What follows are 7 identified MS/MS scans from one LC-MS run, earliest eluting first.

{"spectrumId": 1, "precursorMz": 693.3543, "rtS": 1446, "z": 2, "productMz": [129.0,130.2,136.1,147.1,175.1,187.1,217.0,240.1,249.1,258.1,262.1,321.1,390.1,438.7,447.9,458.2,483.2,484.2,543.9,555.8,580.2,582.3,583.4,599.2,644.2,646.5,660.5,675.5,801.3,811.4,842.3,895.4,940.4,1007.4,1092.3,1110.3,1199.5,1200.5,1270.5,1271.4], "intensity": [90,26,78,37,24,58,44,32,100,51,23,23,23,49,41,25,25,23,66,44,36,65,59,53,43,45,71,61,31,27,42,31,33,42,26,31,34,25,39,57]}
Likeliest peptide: SEPLRSGVNSTAAP (0.90)
Modified residues: none
Molecular formula: C57H96N18O22
Precursor error: -0.4 ppm
Neutral mass: 1384.694 Da
Peak labels:
m/z 187.1: y2
m/z 258.1: y3
m/z 217.0: b2
m/z 1270.5: b13
m/z 1199.5: b12
m/z 940.4: b9
m/z 240.1: y3-H2O
m/z 1200.5: b12 isotope

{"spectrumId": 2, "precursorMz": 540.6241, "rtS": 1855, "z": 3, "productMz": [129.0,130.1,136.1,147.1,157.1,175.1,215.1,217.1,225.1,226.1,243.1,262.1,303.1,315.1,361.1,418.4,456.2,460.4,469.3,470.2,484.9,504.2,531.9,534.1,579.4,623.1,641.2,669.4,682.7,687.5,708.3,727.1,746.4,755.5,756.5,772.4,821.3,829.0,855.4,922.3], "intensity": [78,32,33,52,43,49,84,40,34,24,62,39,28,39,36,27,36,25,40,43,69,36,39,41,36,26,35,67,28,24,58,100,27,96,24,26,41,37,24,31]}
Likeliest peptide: KQNVPMTLEEFRK (0.99)
Modified residues: none
Molecular formula: C71H118N20O21S
Precursor error: +0.2 ppm
Neutral mass: 1618.850 Da
Peak labels:
m/z 129.0: y1-H2O or b2++
m/z 708.3: y5
m/z 147.1: y1
m/z 470.2: b4
m/z 821.3: y6
m/z 579.4: y4
m/z 922.3: y7
m/z 682.7: y11++
m/z 303.1: y2
m/z 746.4: y12++

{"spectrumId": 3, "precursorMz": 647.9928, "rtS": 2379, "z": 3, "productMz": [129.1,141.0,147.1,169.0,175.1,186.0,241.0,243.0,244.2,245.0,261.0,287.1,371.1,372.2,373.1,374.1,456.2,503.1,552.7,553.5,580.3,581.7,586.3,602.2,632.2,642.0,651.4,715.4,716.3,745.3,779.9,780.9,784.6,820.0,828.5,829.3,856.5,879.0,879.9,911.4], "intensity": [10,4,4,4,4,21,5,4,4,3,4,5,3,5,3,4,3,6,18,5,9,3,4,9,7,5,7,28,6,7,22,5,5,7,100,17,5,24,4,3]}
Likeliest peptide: ANTPEQSRLAELEEQAR (0.99)
Modified residues: none
Molecular formula: C79H132N26O31
Precursor error: +0.7 ppm
Neutral mass: 1940.957 Da
Peak labels:
m/z 828.5: y14++
m/z 715.4: y12++
m/z 879.0: y15++
m/z 779.9: y13++
m/z 186.0: b2
m/z 552.7: y14+++
m/z 580.3: y15-H2O+++
m/z 745.3: y6
m/z 651.4: y11++
m/z 632.2: y5
m/z 503.1: y4
m/z 287.1: b3
m/z 175.1: y1
m/z 374.1: y3
m/z 169.0: b2-NH3

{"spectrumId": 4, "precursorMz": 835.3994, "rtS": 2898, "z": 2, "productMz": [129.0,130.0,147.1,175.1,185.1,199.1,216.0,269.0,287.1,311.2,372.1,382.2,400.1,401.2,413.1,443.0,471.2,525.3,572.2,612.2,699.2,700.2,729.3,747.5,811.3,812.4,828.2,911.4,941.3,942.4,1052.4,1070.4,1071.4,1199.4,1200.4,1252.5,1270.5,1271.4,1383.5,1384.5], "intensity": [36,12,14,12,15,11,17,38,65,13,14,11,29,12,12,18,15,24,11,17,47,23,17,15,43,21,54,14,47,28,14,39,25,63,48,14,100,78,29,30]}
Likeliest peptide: ASQIAEEIESSSQYK (0.99)
Modified residues: none
Molecular formula: C70H112N18O29
Precursor error: -0.0 ppm
Neutral mass: 1668.784 Da
Peak labels:
m/z 1270.5: y11
m/z 1271.4: y11 isotope
m/z 287.1: b3
m/z 1199.4: y10
m/z 828.2: y7
m/z 1200.4: y10 isotope
m/z 699.2: y6
m/z 941.3: y8
m/z 811.3: y7-NH3
m/z 1070.4: y9
m/z 269.0: b3-H2O
m/z 129.0: y1-H2O
m/z 1384.5: y12 isotope
m/z 1383.5: y12
m/z 400.1: b4
m/z 942.4: y8 isotope
m/z 1071.4: y9 isotope
m/z 525.3: y4
m/z 700.2: y6 isotope
m/z 812.4: y7-NH3 isotope
m/z 612.2: y5
m/z 729.3: b7
m/z 471.2: b5
m/z 747.5: y13-H2O++
m/z 1052.4: y9-H2O
m/z 1252.5: y11-H2O
m/z 147.1: y1
m/z 372.1: a4
m/z 382.2: b4-H2O
m/z 572.2: a6

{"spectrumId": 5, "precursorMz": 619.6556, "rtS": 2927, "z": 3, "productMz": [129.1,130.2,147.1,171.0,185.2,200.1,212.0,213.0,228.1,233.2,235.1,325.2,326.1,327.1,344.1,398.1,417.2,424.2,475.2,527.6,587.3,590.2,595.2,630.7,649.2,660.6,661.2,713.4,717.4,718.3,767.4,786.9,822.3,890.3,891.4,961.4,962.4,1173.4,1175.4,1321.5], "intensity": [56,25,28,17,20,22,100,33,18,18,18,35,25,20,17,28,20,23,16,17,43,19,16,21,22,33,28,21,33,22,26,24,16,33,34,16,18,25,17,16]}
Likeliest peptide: PNIVLFSGSSHQDLSQK (0.99)
Modified residues: none
Molecular formula: C81H129N23O27
Precursor error: +1.2 ppm
Neutral mass: 1855.945 Da
Peak labels:
m/z 212.0: b2
m/z 129.1: y1-H2O
m/z 587.3: y11++
m/z 325.2: b3
m/z 717.4: y13++
m/z 660.6: y12++
m/z 147.1: y1
m/z 1173.4: y11
m/z 424.2: b4
m/z 718.3: y6
m/z 590.2: y5
m/z 344.1: y3-H2O or y9+++
m/z 475.2: y4

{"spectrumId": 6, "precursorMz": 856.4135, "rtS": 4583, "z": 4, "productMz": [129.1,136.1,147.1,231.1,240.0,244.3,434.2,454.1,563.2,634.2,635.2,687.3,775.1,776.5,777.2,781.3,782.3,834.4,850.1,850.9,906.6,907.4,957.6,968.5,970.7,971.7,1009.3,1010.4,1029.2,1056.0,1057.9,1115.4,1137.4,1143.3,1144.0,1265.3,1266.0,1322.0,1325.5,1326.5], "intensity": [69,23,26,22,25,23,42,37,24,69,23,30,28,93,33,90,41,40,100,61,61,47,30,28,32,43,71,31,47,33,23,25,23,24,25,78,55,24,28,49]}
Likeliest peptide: KEPVPDQTSRENGLFLEDDDQDLFAESTVK (0.90)
Modified residues: none
Molecular formula: C147H228N38O56
Precursor error: +2.6 ppm
Neutral mass: 3421.625 Da
Peak labels:
m/z 850.1: b15++
m/z 776.5: b14++
m/z 781.3: y7
m/z 1265.3: b22++
m/z 1009.3: y9
m/z 634.2: y6
m/z 906.6: b16++
m/z 434.2: y4
m/z 782.3: y7 isotope
m/z 454.1: b4
m/z 1056.0: y28+++
m/z 970.7: b17++
m/z 1010.4: y9 isotope
m/z 147.1: y1
m/z 240.0: b2-H2O
m/z 1144.0: b20++
m/z 1322.0: b23++
m/z 563.2: y5
m/z 635.2: y6 isotope
m/z 1137.4: y10

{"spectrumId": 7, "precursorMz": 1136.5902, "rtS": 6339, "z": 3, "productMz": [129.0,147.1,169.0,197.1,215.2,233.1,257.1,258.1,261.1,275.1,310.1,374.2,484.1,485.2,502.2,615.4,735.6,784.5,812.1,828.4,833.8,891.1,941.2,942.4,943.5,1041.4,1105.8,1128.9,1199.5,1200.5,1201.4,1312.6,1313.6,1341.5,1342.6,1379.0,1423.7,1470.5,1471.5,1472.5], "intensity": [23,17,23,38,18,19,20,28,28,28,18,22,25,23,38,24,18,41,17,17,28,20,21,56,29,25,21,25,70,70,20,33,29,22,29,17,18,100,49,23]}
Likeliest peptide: FLVDGQWTHDAAEPVITSQLGTVNNVIQVQK (0.99)
Modified residues: none
Molecular formula: C152H239N41O48
Precursor error: -1.0 ppm
Neutral mass: 3406.749 Da
Peak labels:
m/z 1470.5: b13
m/z 1199.5: b10 or y11
m/z 942.4: y8
m/z 1471.5: b13 isotope
m/z 784.5: b14++
m/z 502.2: y4
m/z 1312.6: y12
m/z 1313.6: y12 isotope
m/z 943.5: y8 isotope
m/z 261.1: b2
m/z 275.1: y2
m/z 833.8: b15++
m/z 258.1: y2-NH3
m/z 1041.4: y9
m/z 484.1: y4-H2O
m/z 615.4: y5
m/z 129.0: y1-H2O
m/z 374.2: y3
m/z 1341.5: b12
m/z 941.2: b17++
m/z 257.1: y2-H2O
m/z 233.1: a2
m/z 1423.7: y13-NH3
m/z 147.1: y1
m/z 828.4: y7

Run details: Material from Xenopus laevis was analysed. The digestion used trypsin. MS/MS on Orbitrap Fusion, fragmentation by HCD. The fragment scans are low resolution (about ±0.5 m/z).